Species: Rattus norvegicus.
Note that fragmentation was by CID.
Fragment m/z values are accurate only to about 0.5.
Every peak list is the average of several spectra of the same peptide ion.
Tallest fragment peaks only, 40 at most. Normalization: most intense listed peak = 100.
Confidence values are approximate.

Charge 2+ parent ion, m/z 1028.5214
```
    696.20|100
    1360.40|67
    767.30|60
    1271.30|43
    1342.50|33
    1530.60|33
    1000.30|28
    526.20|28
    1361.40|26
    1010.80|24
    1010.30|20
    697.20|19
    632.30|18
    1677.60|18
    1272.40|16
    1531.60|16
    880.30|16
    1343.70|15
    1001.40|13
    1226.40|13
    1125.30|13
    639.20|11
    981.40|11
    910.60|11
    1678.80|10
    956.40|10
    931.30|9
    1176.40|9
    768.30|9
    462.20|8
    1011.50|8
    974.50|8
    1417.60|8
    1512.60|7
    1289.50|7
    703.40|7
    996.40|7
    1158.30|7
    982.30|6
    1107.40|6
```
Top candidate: NVWVFLATSGTLAGIM(ox)GM(ox)R (confident)
Calculated mass: 2055.0282 Da; From protein: Transmembrane protein 14C (Tmem14c, Q924P2); Order not fixed by the main ion series: N1-A7, S9-G10, G17-R19
Explained peaks:
526.20: y4+
639.20: y5+
696.20: y6+
697.20: y6+ isotope
767.30: y7+
768.30: y7+ isotope
880.30: y8+
931.30: b8+
981.40: y9+
982.30: y9+ isotope
1000.30: b9-H2O+
1107.40: y11-H2O+
1125.30: y11+
1158.30: b11-H2O+
1176.40: b11+
1226.40: y12+
1289.50: b12+
1342.50: b13-H2O+
1343.70: b13-H2O+ isotope
1360.40: b13+
1361.40: b13+ isotope
1417.60: b14+
1512.60: b15-H2O+
1530.60: b15+
1531.60: b15+ isotope
1677.60: b16+